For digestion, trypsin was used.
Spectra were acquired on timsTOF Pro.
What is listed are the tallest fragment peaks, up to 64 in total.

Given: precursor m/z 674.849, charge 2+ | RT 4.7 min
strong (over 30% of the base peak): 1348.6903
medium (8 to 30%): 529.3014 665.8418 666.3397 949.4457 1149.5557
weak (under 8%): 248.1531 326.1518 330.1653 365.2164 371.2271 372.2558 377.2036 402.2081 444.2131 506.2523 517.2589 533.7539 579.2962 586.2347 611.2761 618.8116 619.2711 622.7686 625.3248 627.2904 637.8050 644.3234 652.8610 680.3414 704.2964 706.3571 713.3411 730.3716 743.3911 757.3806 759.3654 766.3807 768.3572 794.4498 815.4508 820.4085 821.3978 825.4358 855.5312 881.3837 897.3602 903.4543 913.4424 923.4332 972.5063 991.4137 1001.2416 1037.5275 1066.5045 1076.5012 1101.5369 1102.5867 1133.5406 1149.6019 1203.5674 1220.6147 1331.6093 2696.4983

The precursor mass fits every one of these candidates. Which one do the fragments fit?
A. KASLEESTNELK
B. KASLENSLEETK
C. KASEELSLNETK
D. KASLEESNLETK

Choose B, KASLENSLEETK. Series b and y, matched ions: 5 for A, 11 for B, 5 for C and 8 for D.

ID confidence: high, 99%
Peak annotations: SLE internal = 330.1653 | y3 = 377.2036 | SLEN internal = 444.2131 | y4 = 506.2523 | b5 = 529.3014 | b6-18 = 625.3248 | precursor-18^2+ = 665.8418 | precursor-17^2+ = 666.3397 | y6 = 706.3571 | b7-17 = 713.3411 | b7 = 730.3716 | y7 = 820.4085 | b8-18 = 825.4358 | y8 = 949.4457 | b9 = 972.5063 | b10 = 1101.5369 | y10 = 1149.5557 | y11-17 = 1203.5674 | y11 = 1220.6147 | precursor = 1348.6903